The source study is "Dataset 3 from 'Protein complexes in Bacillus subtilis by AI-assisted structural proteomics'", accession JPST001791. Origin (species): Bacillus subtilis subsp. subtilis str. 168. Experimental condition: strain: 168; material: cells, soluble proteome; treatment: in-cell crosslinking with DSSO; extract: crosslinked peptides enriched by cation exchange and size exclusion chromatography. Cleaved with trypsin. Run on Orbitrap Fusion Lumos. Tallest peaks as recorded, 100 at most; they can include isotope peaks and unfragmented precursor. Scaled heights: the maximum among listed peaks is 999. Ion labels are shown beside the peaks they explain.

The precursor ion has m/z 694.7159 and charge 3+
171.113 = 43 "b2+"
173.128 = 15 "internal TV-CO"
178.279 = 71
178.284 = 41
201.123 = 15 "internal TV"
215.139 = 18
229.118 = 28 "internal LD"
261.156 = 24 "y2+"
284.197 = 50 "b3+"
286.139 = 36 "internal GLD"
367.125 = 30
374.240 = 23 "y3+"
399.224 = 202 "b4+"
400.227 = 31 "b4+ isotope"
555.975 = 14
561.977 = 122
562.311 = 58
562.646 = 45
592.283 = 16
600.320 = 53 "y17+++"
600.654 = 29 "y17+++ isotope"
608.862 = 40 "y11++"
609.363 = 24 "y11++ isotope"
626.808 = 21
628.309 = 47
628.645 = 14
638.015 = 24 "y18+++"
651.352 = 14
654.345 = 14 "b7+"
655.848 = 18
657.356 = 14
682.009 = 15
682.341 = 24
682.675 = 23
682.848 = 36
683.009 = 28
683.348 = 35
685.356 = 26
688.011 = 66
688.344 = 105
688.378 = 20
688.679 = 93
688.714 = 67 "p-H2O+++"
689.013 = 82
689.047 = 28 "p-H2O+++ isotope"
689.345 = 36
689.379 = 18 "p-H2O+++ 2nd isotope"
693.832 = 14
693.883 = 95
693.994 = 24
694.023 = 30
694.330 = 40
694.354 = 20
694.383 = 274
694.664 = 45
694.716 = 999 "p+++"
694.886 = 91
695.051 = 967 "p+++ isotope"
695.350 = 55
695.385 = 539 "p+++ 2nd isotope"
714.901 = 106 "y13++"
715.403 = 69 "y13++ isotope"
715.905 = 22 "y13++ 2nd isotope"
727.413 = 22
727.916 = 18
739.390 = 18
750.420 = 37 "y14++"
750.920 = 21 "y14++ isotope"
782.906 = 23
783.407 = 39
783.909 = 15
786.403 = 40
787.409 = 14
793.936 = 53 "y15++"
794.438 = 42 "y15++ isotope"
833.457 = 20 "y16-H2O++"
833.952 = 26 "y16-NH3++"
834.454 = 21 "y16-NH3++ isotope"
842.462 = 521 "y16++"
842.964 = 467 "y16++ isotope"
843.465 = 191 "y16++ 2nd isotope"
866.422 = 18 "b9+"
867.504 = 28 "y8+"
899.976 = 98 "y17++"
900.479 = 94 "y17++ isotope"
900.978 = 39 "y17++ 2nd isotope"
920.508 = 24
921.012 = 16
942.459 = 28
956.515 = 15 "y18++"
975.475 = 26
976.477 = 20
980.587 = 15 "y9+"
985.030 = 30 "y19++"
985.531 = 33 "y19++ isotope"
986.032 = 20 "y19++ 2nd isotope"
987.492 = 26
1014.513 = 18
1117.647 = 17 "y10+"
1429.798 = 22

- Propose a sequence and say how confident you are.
  LGLDPSAPDVHLGHTVVLNK, 0.99